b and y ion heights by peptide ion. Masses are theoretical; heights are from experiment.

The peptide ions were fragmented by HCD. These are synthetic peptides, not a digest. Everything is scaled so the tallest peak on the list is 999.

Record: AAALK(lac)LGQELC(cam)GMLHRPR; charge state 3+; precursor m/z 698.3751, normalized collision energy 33
- 143.081  776 b2
- 175.119  334 y1
- 214.119  999 b3
- 272.172  203 y2
- 327.203  210 b4
- 413.245  49 b8++
- 433.743  56 y7++
- 527.319  274 b5
- 565.332  60 y4
- 640.403  64 b6
- 727.361  205 y12++
- 866.478  72 y7

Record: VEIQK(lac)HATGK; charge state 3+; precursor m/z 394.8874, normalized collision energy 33
- 147.113  546 y1
- 204.134  745 y2
- 229.118  591 b2
- 257.143  59 y5++
- 305.182  735 y3
- 357.201  146 y6++
- 376.219  917 y4
- 421.230  181 y7++
- 513.278  971 y5
- 542.293  44 y9++
- 713.394  999 y6
- 841.453  538 y7

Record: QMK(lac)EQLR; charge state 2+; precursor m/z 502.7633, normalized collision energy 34
- 175.119  174 y1
- 260.106  260 b2
- 288.203  137 y2
- 295.136  106 b4++
- 460.222  659 b3
- 589.265  999 b4
- 745.420  23 y5

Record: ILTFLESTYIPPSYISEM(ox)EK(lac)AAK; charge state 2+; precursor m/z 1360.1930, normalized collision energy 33
- 147.113  117 y1
- 218.150  118 y2
- 227.175  154 b2
- 328.223  122 b3
- 475.292  328 b4
- 489.303  120 y4
- 588.376  140 b5
- 717.418  158 b6
- 765.381  178 y6
- 981.456  157 y8
- 1257.603  221 y10
- 1538.741  999 y13

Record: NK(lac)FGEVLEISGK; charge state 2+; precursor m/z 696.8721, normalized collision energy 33
- 147.113  88 y1
- 204.134  124 y2
- 291.166  368 y3
- 315.166  999 b2
- 404.250  298 y4
- 462.235  181 b3
- 519.256  22 b4
- 533.293  190 y5
- 646.377  230 y6
- 648.299  40 b5
- 745.445  151 y7
- 747.367  23 b6
- 874.488  69 y8
- 931.509  595 y9
- 1078.578  770 y10
- 1278.694  15 y11